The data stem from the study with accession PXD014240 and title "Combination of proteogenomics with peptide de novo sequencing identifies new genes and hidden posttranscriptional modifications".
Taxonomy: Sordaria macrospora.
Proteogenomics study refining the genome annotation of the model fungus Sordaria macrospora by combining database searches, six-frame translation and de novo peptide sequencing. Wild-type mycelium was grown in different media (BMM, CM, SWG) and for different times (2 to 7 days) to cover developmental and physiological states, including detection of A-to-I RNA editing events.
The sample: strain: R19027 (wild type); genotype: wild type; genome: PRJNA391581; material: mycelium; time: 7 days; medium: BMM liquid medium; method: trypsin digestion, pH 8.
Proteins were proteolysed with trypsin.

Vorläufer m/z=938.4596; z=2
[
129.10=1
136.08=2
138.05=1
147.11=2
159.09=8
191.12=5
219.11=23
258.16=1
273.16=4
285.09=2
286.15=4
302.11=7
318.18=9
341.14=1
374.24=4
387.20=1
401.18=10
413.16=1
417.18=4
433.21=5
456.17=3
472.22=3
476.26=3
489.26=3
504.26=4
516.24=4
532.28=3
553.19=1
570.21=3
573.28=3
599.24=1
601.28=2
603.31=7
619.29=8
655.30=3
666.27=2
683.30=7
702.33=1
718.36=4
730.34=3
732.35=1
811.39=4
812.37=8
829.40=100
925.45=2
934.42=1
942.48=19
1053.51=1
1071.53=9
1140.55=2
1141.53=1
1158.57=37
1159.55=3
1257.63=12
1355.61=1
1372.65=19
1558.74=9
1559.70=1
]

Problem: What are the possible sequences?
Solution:
- FAVWDVSEIPENDNLK | 99%

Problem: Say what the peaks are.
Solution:
147.11: y1
159.09: imm. W
191.12: a2
219.11: b2
258.16: internal VW-CO
286.15: internal VW
302.11: internal WD
318.18: b3
341.14: internal PEN
374.24: y3
401.18: internal VWD
456.17: internal PEND
472.22: internal AVWD
476.26: a4
489.26: y4
504.26: b4
570.21: internal PENDN
601.28: b5-H2O
603.31: y5
619.29: b5
683.30: internal PENDNL
718.36: b6
732.35: y6
811.39: y7-H2O
812.37: y7-NH3
829.40: y7
942.48: y8
1053.51: y9-H2O
1071.53: y9
1140.55: y10-H2O
1141.53: y10-NH3
1158.57: y10
1257.63: y11
1355.61: y12-NH3
1372.65: y12
1558.74: y13